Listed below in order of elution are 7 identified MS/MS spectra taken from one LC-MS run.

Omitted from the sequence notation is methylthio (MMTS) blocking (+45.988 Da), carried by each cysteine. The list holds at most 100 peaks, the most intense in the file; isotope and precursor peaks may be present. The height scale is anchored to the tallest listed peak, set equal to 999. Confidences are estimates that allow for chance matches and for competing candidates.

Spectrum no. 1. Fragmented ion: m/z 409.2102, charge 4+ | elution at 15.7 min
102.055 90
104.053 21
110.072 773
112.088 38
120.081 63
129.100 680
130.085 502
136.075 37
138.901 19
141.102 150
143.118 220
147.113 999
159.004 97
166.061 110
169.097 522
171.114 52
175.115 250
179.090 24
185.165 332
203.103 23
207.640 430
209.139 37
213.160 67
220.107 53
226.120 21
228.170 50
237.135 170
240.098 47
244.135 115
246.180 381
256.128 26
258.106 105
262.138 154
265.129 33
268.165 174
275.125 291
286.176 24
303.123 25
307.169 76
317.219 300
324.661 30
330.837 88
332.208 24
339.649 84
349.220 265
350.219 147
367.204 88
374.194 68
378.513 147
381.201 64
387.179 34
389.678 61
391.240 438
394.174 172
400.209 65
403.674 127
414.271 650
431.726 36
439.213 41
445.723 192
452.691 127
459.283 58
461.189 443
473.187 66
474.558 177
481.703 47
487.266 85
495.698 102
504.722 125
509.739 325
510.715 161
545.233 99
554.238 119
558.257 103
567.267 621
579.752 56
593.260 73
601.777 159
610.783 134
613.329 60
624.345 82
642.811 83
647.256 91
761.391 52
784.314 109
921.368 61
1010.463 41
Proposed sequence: IVHHHHEQDSPAVK
P(correct): 99%
Mods: none
Fragment assignments: y1 at 147.113, imm. H at 110.072, y4 at 414.271, b9^2 at 567.267, int PA at 169.097, y1-NH3 at 130.085, y4^2 at 207.640, y2 at 246.180, a2 at 185.165, y3 at 317.219, int HH at 275.125, int AV-CO at 143.118, b7^2 at 445.723, y12^3 at 474.558, int PAV at 268.165, int VH at 237.135, b10-H2O^2 at 601.777, int PA-CO at 141.102, b9^3 at 378.513, b10^2 at 610.783, b9-H2O^2 at 558.257, imm. E at 102.055, y11^2 at 642.811, int VHH at 374.194, b2 at 213.160, b6^2 at 381.201, int AV at 171.114, b6 at 761.391, y2-H2O at 228.170, int VH-CO at 209.139, int SPA at 256.128, b3-H2O at 332.208

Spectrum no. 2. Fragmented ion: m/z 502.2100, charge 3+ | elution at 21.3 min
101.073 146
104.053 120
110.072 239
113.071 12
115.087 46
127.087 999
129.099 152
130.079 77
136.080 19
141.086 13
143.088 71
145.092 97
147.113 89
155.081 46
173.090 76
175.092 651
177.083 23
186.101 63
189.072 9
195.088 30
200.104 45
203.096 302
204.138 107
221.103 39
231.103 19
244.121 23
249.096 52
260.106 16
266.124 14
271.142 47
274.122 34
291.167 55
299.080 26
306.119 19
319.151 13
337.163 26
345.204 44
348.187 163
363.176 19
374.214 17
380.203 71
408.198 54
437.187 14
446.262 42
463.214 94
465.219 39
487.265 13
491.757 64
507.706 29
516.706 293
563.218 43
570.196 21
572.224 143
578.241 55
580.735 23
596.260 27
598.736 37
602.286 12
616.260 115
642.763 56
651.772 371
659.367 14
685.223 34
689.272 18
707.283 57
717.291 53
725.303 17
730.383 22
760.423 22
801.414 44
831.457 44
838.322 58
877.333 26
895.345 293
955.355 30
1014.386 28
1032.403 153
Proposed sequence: AMAAQHGMEDDGSGK
P(correct): 99%
Mods: none
Fragment assignments: a2 at 175.092, y13^2 at 651.772, y10^2 at 516.706, y9 at 895.345, imm. H at 110.072, y4 at 348.187, y10 at 1032.403, y11-NH3^2 at 572.224, imm. M at 104.053, y5 at 463.214, y1 at 147.113, y8 at 838.322, y7 at 707.283, y13-H2O^2 at 642.763, y6 at 578.241, y3 at 291.167, int AAQH at 408.198, y14^2 at 717.291, int AAQ at 271.142, int AQ at 200.104, b3 at 274.122, int HG at 195.088, y10-H2O^2 at 507.706, y10-H2O at 1014.386, int AQH at 337.163, y9-H2O at 877.333, y11^2 at 580.735, y7-H2O at 689.272, int QH at 266.124

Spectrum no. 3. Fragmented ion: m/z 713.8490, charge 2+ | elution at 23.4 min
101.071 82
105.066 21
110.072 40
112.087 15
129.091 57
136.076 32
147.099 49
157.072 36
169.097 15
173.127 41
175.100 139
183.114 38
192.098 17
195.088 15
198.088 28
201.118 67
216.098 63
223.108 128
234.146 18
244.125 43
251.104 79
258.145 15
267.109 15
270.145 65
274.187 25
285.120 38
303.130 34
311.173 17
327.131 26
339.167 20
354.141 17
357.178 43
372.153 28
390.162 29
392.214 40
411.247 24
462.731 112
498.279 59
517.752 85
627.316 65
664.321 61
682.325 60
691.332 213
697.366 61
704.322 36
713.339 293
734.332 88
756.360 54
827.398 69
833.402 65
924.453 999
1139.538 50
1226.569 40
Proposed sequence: LSSSQPAEESHVR
P(correct): 99%
Mods: none
Fragment assignments: y8 at 924.453, y8^2 at 462.731, y9-H2O^2 at 517.752, imm. Q at 101.071, y7 at 827.398, b3-H2O at 270.145, y5 at 627.316, int SQ at 216.098, y4 at 498.279, y6 at 756.360, y10 at 1139.538, b4-H2O at 357.178, a2 at 173.127, imm. H at 110.072, y11 at 1226.569, b2-H2O at 183.114, int SSQ-H2O at 285.120, int SSQ at 303.130, int SSSQ at 390.162, int SQ-H2O at 198.088, y2 at 274.187, y3 at 411.247, int ESH at 354.141, imm. R-NH3 at 112.087, int PA at 169.097

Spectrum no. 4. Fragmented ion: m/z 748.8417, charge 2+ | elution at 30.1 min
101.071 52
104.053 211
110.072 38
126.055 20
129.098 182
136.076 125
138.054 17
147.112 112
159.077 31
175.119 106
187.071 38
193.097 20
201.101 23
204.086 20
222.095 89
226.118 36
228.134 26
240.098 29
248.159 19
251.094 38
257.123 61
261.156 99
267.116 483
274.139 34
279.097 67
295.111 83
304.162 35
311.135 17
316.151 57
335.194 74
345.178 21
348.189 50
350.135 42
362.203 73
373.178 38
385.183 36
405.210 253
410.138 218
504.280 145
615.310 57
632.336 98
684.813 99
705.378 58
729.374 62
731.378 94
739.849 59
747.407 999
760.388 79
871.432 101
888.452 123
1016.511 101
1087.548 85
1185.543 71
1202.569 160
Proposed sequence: MYDAQQQQVGSNK
P(correct): 99%
Mods: none
Fragment assignments: a2 at 267.116, y4 at 405.210, b3 at 410.138, imm. M at 104.053, y11 at 1202.569, y5 at 504.280, imm. Y at 136.076, y8 at 888.452, y1 at 147.112, y9 at 1016.511, y8-NH3 at 871.432, y2 at 261.156, y6 at 632.336, y10 at 1087.548, b2 at 295.111, y7 at 760.388, y11-NH3 at 1185.543, int YD at 279.097, int QQ at 257.123, y6-NH3 at 615.310, imm. Q at 101.071, y3 at 348.189, int YDA at 350.135, int DA at 187.071, int QQQ at 385.183, int DA-CO at 159.077, int QV at 228.134

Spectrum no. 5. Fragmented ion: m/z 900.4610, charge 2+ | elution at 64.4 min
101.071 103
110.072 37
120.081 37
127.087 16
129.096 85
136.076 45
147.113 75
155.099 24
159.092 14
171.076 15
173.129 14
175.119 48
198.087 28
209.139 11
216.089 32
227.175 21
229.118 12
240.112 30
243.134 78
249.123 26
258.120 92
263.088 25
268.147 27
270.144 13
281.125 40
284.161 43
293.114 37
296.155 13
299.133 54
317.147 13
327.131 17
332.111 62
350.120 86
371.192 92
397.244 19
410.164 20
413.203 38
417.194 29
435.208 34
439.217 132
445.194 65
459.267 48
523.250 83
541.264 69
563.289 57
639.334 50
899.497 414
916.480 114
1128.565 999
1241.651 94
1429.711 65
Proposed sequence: LEQSTIPDTVQEGQVR
P(correct): 90%
Mods: none
Fragment assignments: y10 at 1128.565, y8 at 916.480, imm. Q at 101.071, y11 at 1241.651, b3 at 371.192, b2 at 243.134, b5-H2O at 541.264, int QST-H2O at 299.133, y4 at 459.267, y1 at 175.119, int PDTV at 413.203, int QST at 317.147

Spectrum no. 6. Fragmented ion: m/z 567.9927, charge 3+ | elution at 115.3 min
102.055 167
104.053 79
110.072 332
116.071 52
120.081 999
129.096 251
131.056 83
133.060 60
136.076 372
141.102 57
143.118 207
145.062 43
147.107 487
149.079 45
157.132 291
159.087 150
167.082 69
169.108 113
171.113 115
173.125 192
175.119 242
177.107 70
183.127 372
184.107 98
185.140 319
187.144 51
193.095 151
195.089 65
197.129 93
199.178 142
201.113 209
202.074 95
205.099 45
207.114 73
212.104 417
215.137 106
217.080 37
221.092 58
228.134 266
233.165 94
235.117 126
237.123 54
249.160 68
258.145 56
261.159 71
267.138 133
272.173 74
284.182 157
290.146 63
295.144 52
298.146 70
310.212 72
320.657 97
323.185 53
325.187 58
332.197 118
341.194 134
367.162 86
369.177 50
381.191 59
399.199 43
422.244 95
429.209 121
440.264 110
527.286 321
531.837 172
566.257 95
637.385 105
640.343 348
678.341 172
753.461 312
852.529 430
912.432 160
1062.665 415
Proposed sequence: LNSNPNPLVLLSVGHK
P(correct): 99%
Mods: none
Fragment assignments: y8 at 852.529, y10 at 1062.665, imm. H at 110.072, y7 at 753.461, b2 at 228.134, y10^2 at 531.837, y3 at 341.194, b4 at 429.209, y4 at 440.264, y12^2 at 637.385, int PLV at 310.212, int SVGH at 381.191, int NPL at 325.187, y3-H2O at 323.185

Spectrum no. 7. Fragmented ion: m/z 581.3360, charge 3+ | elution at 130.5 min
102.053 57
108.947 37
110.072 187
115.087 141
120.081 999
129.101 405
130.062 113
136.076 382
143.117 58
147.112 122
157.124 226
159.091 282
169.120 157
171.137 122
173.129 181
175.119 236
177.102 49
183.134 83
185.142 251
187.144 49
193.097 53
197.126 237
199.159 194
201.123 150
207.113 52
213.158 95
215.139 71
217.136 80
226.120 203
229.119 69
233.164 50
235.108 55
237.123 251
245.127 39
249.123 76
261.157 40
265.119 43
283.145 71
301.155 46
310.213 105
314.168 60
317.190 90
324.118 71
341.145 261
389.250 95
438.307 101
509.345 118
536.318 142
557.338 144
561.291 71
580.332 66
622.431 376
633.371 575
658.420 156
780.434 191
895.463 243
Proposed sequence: ALKPVIPQDFPFTIR
P(correct): 99%
Mods: none
Fragment assignments: imm. F at 120.081, y5 at 633.371, b6 at 622.431, int PQD at 341.145, y7 at 895.463, b4-NH3^2 at 197.126, y1 at 175.119, y6 at 780.434, y4 at 536.318, b5 at 509.345, int PVI at 310.213, int LKPV at 438.307, y3 at 389.250, y5^2 at 317.190

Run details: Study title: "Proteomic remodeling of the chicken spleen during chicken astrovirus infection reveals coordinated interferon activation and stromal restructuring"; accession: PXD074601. The sample derives from Gallus gallus. Recorded for this sample: strain: specific-pathogen-free White Leghorn; material: spleen; time: 4 days post-infection. Protease used: trypsin. Instrument = Q Exactive.